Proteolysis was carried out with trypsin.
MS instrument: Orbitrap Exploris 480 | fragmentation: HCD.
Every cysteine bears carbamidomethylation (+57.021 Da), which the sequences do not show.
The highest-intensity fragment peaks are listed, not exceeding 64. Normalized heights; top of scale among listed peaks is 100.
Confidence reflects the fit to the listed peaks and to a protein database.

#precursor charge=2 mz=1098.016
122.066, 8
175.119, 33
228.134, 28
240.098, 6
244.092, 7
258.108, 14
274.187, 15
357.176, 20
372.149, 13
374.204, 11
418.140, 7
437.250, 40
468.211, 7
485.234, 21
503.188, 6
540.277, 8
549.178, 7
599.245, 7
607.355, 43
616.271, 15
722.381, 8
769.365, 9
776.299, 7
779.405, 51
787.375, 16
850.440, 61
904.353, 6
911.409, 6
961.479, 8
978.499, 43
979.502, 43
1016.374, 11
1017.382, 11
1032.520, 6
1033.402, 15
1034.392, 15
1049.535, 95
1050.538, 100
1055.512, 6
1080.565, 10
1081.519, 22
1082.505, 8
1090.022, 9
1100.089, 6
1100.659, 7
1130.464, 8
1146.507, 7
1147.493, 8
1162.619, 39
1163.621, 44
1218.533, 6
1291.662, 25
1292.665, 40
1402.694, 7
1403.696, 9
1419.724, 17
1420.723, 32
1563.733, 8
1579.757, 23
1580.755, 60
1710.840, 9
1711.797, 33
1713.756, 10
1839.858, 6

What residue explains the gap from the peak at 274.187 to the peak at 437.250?
The spacing of 163.063 matches tyrosine (Y), whose residue mass is 163.063.

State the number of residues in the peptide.
The peptide has 19 residues.

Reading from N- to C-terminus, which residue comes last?
Residue: arginine (R).

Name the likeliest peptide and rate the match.
LNEQMCQEIAQAGDGIYVR
Assignment confidence: 99%
Also possible: -

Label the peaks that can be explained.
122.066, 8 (?)
175.119, 33 (y(1))
228.134, 28 (b(2))
240.098, 6 (internal EQ-H2O)
244.092, 7 (internal NE)
258.108, 14 (internal EQ)
274.187, 15 (y(2))
357.176, 20 (b(3))
372.149, 13 (internal NEQ)
374.204, 11 (?)
418.140, 7 (internal CQE)
437.250, 40 (y(3))
468.211, 7 (b(4)-NH3)
485.234, 21 (b(4))
503.188, 6 (internal NEQM)
540.277, 8 (?)
549.178, 7 (internal EQMC)
599.245, 7 (b(5)-NH3)
607.355, 43 (y(5))
616.271, 15 (b(5))
722.381, 8 (y(6))
769.365, 9 (?)
776.299, 7 (b(6))
779.405, 51 (y(7))
787.375, 16 (?)
850.440, 61 (y(8))
904.353, 6 (?)
911.409, 6 (y(16)-NH3++)
961.479, 8 (y(9)-NH3)
978.499, 43 (y(9))
979.502, 43 (y(9) iso1)
1016.374, 11 (b(8)-NH3)
1017.382, 11 (b(8)-NH3 iso1)
1032.520, 6 (?)
1033.402, 15 (b(8))
1034.392, 15 (?)
1049.535, 95 (y(10))
1050.538, 100 (y(10) iso1)
1055.512, 6 (?)
1080.565, 10 (?)
1081.519, 22 (?)
1082.505, 8 (?)
1090.022, 9 (?)
1100.089, 6 (?)
1100.659, 7 (?)
1130.464, 8 (?)
1146.507, 7 (?)
1147.493, 8 (?)
1162.619, 39 (y(11))
1163.621, 44 (y(11) iso1)
1218.533, 6 (?)
1291.662, 25 (y(12))
1292.665, 40 (?)
1402.694, 7 (y(13)-NH3)
1403.696, 9 (y(13)-NH3 iso1)
1419.724, 17 (y(13))
1420.723, 32 (?)
1563.733, 8 (?)
1579.757, 23 (y(14))
1580.755, 60 (?)
1710.840, 9 (?)
1711.797, 33 (?)
1713.756, 10 (?)
1839.858, 6 (?)

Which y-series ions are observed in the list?
y1, y2, y3, y5, y6, y7, y8, y9, y10, y11, y12, y13 and y14.

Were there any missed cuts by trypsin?
Zero missed sites.

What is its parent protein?
von Willebrand factor type A domain protein (BILFYP9_02967, A0A6N2W6P5, Bacteroides intestinalis), residues 254 to 272 (not unique: other genes encoding it, 2).

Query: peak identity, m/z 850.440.
You are looking at y(8) at m/z 850.440, which corresponds to the last 8 residues (AGDGIYVR), charge 1+.